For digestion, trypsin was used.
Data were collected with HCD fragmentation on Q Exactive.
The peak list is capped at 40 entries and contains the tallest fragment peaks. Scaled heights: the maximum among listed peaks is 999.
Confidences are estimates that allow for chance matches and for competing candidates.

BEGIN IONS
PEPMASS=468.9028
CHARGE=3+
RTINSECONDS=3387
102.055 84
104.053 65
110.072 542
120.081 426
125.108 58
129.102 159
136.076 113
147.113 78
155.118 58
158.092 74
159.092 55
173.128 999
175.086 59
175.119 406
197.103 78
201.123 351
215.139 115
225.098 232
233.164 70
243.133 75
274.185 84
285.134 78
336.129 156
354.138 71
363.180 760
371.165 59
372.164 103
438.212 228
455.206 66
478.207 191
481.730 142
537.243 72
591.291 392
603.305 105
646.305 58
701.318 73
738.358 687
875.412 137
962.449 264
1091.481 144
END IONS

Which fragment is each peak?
{"175.12": "y1 +R", "363.18": "y3 +GM", "478.21": "y4 +D", "591.29": "y5 +I", "738.36": "y6 +F", "875.41": "y7 +H", "438.21": "y7^2", "962.45": "y8 +S", "481.73": "y8^2", "1091.48": "y9 +E", "646.31": "y11^2 +SI", "201.12": "b2 +LS", "158.09": "y1-17", "537.24": "y9-18^2", "173.13": "a2", "197.10": "int. SH-28", "215.14": "int. IE-28", "225.10": "int. SH", "243.13": "int. IE", "285.13": "int. HF", "336.13": "int. ESH-18", "354.14": "int. ESH", "372.16": "int. SHF", "102.06": "immonium E", "104.05": "immonium M", "110.07": "immonium H", "120.08": "immonium F"}

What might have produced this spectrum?
LSIESHFIDGMR
Conf.: 0.99